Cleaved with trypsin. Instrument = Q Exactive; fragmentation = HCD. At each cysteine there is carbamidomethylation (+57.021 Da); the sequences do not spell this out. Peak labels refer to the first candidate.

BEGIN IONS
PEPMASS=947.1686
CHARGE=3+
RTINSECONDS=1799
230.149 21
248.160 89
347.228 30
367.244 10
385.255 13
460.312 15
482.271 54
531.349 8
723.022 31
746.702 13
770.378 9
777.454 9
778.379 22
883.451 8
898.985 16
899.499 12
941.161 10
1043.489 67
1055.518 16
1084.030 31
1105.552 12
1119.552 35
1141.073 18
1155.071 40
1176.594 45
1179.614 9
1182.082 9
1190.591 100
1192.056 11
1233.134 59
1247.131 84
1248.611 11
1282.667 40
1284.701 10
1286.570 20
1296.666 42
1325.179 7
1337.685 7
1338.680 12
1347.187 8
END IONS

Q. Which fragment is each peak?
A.
230.149 → y2-H2O
248.160 → y2
347.228 → y3
367.244 → b3
460.312 → y4
482.271 → b4
531.349 → y5
777.454 → y15^2
778.379 → b15^2
883.451 → b17^2
898.985 → y18^2
941.161 → prec-H2O^3
1043.489 → b10
1055.518 → b20^2
1084.030 → b21^2
1119.552 → b22^2
1155.071 → b23^2
1179.614 → y24^2
1182.082 → b24-NH3^2
1190.591 → b24^2
1247.131 → b25^2
1284.701 → y13
1286.570 → b13
1296.666 → b26^2
1338.680 → b27-NH3^2
1347.187 → b27^2

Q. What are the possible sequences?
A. PLRDGFGGQDGGELRPLQSEGAAALVTK (0.90)

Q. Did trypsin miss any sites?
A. Missed cleavage count: 1; located after R3.